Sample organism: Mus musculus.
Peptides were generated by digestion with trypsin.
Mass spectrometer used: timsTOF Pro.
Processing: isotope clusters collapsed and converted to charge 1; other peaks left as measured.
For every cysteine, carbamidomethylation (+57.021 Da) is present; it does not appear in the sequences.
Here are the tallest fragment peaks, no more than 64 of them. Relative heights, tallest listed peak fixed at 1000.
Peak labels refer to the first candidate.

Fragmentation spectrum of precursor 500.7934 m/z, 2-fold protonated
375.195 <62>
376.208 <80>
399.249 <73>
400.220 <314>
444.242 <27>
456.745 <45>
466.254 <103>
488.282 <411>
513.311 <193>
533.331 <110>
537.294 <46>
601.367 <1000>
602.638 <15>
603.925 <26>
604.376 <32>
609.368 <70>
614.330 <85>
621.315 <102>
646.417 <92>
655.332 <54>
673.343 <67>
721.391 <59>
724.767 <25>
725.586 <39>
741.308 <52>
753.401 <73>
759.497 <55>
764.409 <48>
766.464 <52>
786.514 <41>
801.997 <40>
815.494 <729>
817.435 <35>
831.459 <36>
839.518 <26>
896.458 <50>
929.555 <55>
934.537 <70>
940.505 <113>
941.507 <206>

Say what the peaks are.
- 375.195: y3+
- 399.249: y6-H2O++
- 400.220: b3+
- 488.282: y4+
- 513.311: b4+
- 601.367: y5+
- 609.368: b5-NH3+
- 815.494: y6+
- 929.555: y7+

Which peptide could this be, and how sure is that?
1. ANK[hydroxyisobutyryl]ILEAR (good, 90%)

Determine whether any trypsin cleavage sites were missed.
No missed cleavages.

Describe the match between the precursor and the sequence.
The error is +1.0 ppm relative to the theoretical m/z of 500.7929.

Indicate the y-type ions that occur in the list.
y3, y4, y5, y6 and y7.

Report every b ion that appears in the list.
b3 and b4.